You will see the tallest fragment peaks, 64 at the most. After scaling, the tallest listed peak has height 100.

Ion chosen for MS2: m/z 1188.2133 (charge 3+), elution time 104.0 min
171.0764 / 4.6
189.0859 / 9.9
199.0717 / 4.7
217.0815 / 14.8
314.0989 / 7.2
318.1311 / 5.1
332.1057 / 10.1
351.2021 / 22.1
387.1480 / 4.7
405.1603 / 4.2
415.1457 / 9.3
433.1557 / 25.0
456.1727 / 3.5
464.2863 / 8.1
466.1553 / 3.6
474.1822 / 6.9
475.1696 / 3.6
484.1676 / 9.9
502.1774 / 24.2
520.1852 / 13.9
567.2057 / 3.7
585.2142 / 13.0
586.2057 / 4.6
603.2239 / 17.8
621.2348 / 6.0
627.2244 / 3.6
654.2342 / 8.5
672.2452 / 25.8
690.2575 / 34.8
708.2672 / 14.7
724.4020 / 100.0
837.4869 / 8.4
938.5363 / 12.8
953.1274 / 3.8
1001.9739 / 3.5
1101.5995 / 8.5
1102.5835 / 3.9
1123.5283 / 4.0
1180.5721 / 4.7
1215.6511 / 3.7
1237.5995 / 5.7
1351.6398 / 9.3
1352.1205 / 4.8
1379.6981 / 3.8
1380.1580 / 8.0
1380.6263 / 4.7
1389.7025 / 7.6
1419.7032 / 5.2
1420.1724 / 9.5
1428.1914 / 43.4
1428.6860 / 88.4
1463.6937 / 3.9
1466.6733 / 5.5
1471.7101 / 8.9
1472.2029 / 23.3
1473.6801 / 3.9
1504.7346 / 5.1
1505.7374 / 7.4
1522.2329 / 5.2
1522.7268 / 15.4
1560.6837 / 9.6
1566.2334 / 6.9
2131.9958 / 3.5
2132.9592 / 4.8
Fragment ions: a2 at 189.0859; b2-H2O at 199.0717; b2 at 217.0815; b3-H2O at 314.0989; int. TDT at 318.1311; b3 at 332.1057; y3 at 351.2021; a4 at 405.1603; b4-H2O at 415.1457; b4 at 433.1557; y4 at 464.2863; b5-H2O at 502.1774; b5 at 520.1852; b6-H2O at 603.2239; b6 at 621.2348; b7-H2O at 690.2575; b7 at 708.2672; y6 at 724.4020; y7 at 837.4869; y8 at 938.5363; y18++ at 1001.9739; y9 at 1101.5995; y20++ at 1123.5283; y21++ at 1180.5721; y10 at 1215.6511; y12 at 1389.7025; y27++ at 1428.1914; y27++ 13C at 1428.6860; y28++ at 1471.7101; y28++ 13C at 1472.2029; y13 at 1504.7346; y13 13C at 1505.7374; y29++ at 1522.2329; y29++ 13C at 1522.7268; b16 at 1560.6837
Interpretation: DTDTSTSPGGGNLNSRPNTADDSSNYTIPYIGFK (99%)
Mods: none | Molecular formula: C150H228N42O59 | Calculated mass: 3561.6132 Da | Bond coverage: 18 of 33 | Species: Rhizobium johnstonii | Observed mass: 3561.618 Da | Order not shown by the fragments: D1-T2, P8-L13, S15-R16, P17-D21, P29-Y30, G32-K34

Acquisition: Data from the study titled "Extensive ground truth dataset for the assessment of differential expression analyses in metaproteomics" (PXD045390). The peptides result from digestion with trypsin. The measurements used Orbitrap Exploris 480 as the mass spectrometer and HCD for fragmentation.